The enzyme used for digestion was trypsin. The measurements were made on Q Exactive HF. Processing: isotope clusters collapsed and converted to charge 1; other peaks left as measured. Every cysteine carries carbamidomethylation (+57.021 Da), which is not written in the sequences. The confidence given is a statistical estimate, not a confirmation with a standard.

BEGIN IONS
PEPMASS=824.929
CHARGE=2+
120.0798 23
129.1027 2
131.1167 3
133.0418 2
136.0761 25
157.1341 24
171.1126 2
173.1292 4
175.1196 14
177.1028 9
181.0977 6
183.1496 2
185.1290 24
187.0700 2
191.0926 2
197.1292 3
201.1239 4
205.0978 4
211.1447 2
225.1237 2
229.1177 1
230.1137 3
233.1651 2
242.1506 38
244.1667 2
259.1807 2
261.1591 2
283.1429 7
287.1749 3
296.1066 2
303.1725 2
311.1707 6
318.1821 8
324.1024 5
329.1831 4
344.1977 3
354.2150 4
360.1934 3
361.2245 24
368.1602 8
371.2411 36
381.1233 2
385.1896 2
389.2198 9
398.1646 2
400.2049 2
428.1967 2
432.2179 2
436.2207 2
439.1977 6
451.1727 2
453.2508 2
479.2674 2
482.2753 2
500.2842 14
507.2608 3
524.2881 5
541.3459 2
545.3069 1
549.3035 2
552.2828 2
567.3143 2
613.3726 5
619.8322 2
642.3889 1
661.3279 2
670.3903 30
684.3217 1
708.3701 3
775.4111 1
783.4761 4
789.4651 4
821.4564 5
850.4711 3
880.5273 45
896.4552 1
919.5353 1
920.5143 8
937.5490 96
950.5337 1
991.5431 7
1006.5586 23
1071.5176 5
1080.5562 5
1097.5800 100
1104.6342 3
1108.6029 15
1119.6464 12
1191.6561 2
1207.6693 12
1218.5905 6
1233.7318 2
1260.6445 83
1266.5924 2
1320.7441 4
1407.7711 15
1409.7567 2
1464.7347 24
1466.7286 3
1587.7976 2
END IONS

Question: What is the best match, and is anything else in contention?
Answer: ALGFYCGPLGLEPVR
Certainty: 0.99
Alternative assignments: none in contention

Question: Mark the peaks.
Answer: 175.1196: y1 | 371.2411: y3 | 500.2842: y4 | 613.3726: y5 | 670.3903: y6 | 783.4761: y7 | 880.5273: y8 | 937.5490: y9 | 1097.5800: y10 | 1260.6445: y11 | 1464.7347: y13 | 185.1290: b2 | 242.1506: b3 | 389.2198: b4 | 552.2828: b5 | 354.2150: y3-NH3 | 482.2753: y4-H2O | 919.5353: y9-H2O | 920.5143: y9-NH3 | 1080.5562: y10-NH3 | 157.1341: a2 | 361.2245: a4 | 524.2881: a5 | 171.1126: int LG | 177.1028: int GF-CO | 183.1496: int PL-CO | 197.1292: int PV | 205.0978: int GF | 211.1447: int PL | 296.1066: int YC-CO | 318.1821: int LGF | 324.1024: int YC | 368.1602: int GFY | 381.1233: int YCG | 428.1967: int CGPL | 120.0798: imm(F) | 133.0418: imm(C(cam)) | 136.0761: imm(Y)